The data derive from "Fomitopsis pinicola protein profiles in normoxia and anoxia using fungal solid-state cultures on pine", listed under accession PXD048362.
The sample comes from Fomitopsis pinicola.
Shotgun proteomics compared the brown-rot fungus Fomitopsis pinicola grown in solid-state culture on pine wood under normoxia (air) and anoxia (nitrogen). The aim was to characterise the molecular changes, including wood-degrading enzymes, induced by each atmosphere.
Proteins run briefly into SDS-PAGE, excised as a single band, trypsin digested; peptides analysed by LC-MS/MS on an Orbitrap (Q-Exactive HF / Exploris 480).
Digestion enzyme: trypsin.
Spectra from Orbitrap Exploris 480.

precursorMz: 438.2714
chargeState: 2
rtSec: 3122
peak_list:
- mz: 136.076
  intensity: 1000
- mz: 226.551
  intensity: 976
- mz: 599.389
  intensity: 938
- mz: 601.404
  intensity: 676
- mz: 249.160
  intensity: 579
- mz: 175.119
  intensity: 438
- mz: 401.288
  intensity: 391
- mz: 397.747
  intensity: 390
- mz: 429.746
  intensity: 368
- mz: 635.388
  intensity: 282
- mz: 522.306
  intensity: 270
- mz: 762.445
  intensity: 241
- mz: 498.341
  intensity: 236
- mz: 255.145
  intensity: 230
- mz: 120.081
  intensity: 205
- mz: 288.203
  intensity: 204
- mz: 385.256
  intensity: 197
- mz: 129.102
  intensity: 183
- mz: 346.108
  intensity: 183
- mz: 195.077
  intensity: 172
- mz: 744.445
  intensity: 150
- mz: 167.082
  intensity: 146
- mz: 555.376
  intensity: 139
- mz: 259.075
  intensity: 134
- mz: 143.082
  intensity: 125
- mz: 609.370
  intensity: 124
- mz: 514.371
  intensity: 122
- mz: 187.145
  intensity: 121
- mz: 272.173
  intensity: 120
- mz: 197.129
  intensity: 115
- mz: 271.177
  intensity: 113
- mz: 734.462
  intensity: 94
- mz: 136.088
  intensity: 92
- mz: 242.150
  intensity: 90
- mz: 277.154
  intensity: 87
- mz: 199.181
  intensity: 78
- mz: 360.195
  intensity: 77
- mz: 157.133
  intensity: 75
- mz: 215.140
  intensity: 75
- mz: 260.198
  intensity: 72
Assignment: LYTILPR
Certainty: moderate
Other candidates: IYTPLLR (very low)
The fragments do not clearly separate these candidates.
Measured neutral mass: 874.528 Da
Assignments for the first candidate: 175.119 is y(1); 272.173 is y(2); 385.256 is y(3); 498.341 is y(4); 599.389 is y(5); 762.445 is y(6); 277.154 is b(2); 255.145 is y(2)-NH3; 744.445 is y(6)-H2O; 360.195 is b(3)-H2O; 249.160 is a(2); 187.145 is internal TI-CO; 197.129 is internal TI-H2O; 215.140 is internal TI; 136.076 is imm. Y